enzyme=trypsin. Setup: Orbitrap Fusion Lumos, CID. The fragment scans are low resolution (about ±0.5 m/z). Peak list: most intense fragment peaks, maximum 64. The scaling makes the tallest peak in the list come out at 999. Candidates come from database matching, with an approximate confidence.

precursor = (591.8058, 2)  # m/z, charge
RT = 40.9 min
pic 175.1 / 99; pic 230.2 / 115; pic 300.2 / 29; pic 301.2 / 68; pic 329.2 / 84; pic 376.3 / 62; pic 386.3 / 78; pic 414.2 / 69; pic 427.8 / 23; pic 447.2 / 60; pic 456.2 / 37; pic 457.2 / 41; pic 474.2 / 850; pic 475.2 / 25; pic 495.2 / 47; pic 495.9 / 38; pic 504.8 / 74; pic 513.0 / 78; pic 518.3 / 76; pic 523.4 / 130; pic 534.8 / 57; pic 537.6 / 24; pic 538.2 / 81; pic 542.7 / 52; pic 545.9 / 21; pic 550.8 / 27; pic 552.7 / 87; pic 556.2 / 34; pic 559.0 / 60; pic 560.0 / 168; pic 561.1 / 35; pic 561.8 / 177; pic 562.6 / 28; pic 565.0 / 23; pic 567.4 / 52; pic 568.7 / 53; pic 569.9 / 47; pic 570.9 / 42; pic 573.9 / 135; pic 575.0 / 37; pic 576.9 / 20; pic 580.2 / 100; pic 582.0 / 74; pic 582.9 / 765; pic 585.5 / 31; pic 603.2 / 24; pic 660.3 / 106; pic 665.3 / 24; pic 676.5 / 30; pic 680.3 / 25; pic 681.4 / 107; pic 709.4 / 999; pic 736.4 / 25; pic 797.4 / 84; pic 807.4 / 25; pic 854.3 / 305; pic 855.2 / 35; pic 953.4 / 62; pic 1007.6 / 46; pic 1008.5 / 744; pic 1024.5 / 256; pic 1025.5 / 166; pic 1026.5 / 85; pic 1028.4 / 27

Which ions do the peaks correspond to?
175.1  y1
474.2  y4
603.2  y5
660.3  y6
797.4  y7
854.3  y8
427.8  y8^2
329.2  b1
386.3  b2
523.4  b3
580.2  b4
709.4  b5
1008.5  b8
456.2  y4-H2O
457.2  y4-NH3
301.2  a1
681.4  a5
582.9  precursor-H2O^2
475.2  y4 13C
855.2  y8 13C

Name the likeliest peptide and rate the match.
[+229.1629]-VGHGEPSDR, confident

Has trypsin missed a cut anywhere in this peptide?
No, none.